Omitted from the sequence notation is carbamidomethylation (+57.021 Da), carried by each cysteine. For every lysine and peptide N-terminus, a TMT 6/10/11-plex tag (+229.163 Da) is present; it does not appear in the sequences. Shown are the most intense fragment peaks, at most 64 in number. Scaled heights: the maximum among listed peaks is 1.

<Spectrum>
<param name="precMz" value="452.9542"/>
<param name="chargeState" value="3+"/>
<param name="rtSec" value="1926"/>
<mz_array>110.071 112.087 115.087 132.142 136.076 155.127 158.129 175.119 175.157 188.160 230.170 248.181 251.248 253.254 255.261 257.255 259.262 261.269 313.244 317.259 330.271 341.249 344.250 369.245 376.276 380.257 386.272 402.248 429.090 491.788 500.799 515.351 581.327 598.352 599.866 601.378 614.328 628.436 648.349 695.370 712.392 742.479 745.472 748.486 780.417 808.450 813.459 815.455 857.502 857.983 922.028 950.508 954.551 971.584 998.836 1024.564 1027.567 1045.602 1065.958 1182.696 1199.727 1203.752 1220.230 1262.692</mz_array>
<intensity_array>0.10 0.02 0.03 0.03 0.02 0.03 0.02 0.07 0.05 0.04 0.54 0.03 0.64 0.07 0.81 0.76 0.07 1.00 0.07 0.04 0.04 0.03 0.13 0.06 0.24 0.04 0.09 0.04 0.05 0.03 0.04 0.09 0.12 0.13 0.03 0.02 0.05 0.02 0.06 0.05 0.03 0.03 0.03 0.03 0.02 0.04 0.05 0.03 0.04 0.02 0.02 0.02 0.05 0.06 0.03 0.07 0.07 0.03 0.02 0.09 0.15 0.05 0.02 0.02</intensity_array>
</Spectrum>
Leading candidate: RPDNLRK
Match probability: 98%
Modifications: only the fixed ones; Precursor error: +0.3 ppm; Explained intensity: 23%; Bonds covered: 4 of 6; Protein: VWFA domain-containing protein (MGAL_10B008704, A0A8B6CTR2); Protein's organism: Mytilus galloprovincialis; Precursor neutral mass: 1355.841 Da; Order not shown by the fragments: P2-D3, L5-R6
Fragment ions:
112.087 → R-NH3 immonium
230.170 → cleaved tag
376.276 → y1
380.257 → y4++
386.272 → b1
515.351 → y2-NH3
581.327 → b3-NH3
598.352 → b3
628.436 → y3-NH3
695.370 → b4-NH3
712.392 → b4
742.479 → y4-NH3
808.450 → b5-NH3
857.502 → y5-NH3
954.551 → y6-NH3
971.584 → y6

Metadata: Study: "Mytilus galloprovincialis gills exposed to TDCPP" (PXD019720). The analysed material came from Mytilus galloprovincialis. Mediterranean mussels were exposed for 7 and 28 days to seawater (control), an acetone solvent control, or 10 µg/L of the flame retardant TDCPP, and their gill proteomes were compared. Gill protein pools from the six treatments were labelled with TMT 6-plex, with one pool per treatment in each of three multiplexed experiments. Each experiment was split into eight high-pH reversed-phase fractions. Sample conditions: run type: fraction series; material: gills; mixed conditions: control, solvent control (acetone) and TDCPP 10 µg/L at 7 and 28 days; extract: high pH reversed-phase peptide fraction; fraction: fraction 7. Digestion protease: trypsin. Recorded on LTQ Orbitrap Elite.